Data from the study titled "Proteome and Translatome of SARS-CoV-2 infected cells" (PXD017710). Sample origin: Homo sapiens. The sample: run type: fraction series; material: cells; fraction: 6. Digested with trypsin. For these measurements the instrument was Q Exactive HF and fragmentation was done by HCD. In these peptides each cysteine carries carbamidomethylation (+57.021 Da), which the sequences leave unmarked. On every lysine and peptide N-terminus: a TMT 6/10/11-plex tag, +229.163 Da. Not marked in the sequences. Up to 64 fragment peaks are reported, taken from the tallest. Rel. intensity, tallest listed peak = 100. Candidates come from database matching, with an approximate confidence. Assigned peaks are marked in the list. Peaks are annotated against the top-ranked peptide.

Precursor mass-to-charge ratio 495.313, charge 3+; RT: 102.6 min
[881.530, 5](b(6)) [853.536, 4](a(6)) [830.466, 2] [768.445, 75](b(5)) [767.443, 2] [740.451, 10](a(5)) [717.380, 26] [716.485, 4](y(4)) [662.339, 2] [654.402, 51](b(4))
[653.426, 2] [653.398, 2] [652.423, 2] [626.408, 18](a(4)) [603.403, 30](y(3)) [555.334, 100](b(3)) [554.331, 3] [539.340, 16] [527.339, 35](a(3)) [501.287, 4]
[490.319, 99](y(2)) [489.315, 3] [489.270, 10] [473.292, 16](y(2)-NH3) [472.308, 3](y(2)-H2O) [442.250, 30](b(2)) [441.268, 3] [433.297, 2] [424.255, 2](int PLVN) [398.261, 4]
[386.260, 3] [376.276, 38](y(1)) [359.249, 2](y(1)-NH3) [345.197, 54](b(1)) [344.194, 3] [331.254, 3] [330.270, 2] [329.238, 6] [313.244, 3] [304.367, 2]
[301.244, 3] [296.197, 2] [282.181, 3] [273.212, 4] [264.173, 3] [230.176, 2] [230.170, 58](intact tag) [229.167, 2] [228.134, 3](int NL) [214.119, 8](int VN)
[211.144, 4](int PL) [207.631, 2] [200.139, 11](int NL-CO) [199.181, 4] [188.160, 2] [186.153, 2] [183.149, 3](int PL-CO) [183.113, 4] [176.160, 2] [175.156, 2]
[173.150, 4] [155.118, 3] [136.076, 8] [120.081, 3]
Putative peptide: DPLVNLINK
P(correct): 0.99
Modified residues: only the fixed ones; Matched intensity: 80%; Backbone bonds with an ion: 8 of 8; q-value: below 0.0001; Protein's organism: Homo sapiens; Neutral mass: 1482.917 Da; Residues the ladder does not order: none